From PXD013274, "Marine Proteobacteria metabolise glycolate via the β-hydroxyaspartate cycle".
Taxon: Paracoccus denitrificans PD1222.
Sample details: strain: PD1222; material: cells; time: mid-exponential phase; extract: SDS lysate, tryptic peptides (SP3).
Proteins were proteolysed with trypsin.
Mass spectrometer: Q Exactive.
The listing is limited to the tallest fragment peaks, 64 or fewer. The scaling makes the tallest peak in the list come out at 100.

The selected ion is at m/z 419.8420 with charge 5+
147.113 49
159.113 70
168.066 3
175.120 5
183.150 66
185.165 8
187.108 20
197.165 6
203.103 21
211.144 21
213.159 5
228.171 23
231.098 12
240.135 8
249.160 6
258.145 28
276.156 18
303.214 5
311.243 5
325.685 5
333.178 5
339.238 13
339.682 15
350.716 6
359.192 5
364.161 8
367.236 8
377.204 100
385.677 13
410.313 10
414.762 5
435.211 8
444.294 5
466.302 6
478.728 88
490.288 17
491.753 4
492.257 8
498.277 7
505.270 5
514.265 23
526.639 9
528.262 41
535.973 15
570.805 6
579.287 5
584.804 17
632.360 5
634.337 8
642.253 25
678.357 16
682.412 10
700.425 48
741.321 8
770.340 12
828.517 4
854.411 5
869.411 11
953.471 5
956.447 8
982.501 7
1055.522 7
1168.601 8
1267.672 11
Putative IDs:
1. SVKPEHYDVIVKPIITEK 99%
PTMs: none; Molecular formula: C97H159N23O28; Error: +0.5 ppm; Explained intensity: 81%; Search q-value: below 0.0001; Protein match: Large ribosomal subunit protein uL23 (rplW, A1B029); Species: Paracoccus denitrificans
Annotation:
| m/z | ion |
|---|---|
| 147.11 | y1 |
| 276.16 | y2 |
| 377.20 | y3 |
| 490.29 | y4 |
| 700.43 | y6 |
| 350.72 | y6^2 |
| 828.52 | y7 |
| 414.76 | y7^2 |
| 187.11 | b2 |
| 678.36 | b6 |
| 339.68 | b6^2 |
| 956.45 | b8 |
| 478.73 | b8^2 |
| 1055.52 | b9 |
| 528.26 | b9^2 |
| 1168.60 | b10 |
| 584.80 | b10^2 |
| 1267.67 | b11 |
| 634.34 | b11^2 |
| 498.28 | b13^3 |
| 535.97 | b14^3 |
| 258.15 | y2-H2O |
| 359.19 | y3-H2O |
| 682.41 | y6-H2O |
| 159.11 | a2 |
| 183.15 | internal-PI-CO |
| 185.17 | internal-VI-CO |
| 203.10 | internal-TE-CO |
| 211.14 | internal-PI |
| 213.16 | internal-VI |
| 228.17 | internal-VK |
| 231.10 | internal-TE |
| 339.24 | internal-KPI |
| 364.16 | internal-PEH |
| 492.26 | internal-KPEH |
| 642.25 | internal-PEHYD |
| 741.32 | internal-PEHYDV |